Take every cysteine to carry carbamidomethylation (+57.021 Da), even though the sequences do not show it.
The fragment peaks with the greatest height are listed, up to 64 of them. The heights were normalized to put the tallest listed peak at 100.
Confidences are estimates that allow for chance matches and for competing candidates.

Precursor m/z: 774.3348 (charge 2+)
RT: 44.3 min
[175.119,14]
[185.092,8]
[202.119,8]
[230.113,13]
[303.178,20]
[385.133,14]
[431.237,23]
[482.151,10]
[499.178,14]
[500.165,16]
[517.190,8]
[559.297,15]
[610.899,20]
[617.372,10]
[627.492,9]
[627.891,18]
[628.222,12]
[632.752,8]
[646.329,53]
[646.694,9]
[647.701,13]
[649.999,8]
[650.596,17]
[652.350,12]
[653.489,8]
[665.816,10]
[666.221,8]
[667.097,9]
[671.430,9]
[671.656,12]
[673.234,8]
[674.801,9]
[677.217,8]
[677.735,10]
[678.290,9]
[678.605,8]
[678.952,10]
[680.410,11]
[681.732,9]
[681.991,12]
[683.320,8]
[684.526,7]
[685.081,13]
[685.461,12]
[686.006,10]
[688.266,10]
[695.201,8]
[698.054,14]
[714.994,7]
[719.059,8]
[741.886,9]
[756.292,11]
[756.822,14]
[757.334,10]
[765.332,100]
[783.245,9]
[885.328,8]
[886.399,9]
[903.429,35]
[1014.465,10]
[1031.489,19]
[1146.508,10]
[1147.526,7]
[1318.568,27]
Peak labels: 175.12 y1; 202.12 a2; 230.11 b2; 303.18 y2; 385.13 b4-NH3; 431.24 y3; 499.18 b5-H2O; 500.17 b5-NH3; 517.19 b5; 559.30 y4; 628.22 b6-NH3; 646.33 y5; 765.33 p-H2O++; 885.33 b8-NH3; 886.40 y7-NH3; 903.43 y7; 1014.47 y8-NH3; 1031.49 y8; 1146.51 y9; 1318.57 y11
Peptide call: QTGDDQQESQQQR
Match probability: 0.90
Mods: none
Formula: C58H94N22O28
Precursor mass error: -3.7 ppm
Matched intensity: 49%
Bonds covered: 9 of 12
Source protein: Eukaryotic initiation factor 4F subunit p150 (TIF4631, P39935)
Residues: 22-34
Taxon: Saccharomyces cerevisiae

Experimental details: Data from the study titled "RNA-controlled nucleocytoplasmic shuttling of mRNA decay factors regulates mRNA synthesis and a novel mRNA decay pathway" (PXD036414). Origin (species): Saccharomyces cerevisiae. The sample: treatment: anti-FLAG pull-down (bait Xrn1-FLAG); extract: SDS-PAGE in-gel tryptic digest. The sample was digested using trypsin. Spectra were acquired by HCD fragmentation; the instrument was Q Exactive.